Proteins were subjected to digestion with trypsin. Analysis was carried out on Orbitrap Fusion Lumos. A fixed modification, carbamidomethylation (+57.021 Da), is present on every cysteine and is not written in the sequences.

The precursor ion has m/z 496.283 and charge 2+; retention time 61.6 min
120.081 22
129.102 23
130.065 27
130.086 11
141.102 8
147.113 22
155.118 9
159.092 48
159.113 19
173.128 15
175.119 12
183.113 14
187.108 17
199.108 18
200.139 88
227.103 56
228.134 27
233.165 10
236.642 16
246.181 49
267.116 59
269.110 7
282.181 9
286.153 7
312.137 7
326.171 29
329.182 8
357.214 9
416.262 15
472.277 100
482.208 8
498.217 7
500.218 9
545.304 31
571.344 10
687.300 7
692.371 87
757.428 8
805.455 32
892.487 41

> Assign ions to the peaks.
F immonium = 120.081; a(2) = 159.113; y(1) = 175.119; b(2) = 187.108; b(3)-H2O = 282.181; y(2)-NH3 = 286.153; y(3) = 416.262; y(4) = 545.304; y(5) = 692.371; y(6) = 805.455; y(7) = 892.487

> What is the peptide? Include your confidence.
{"VSIFEIQR": "99%"}

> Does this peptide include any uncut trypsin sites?
Count: 0.

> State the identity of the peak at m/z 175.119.
m/z 175.119 corresponds to y(1), i.e. the last residue (R), charge 1+.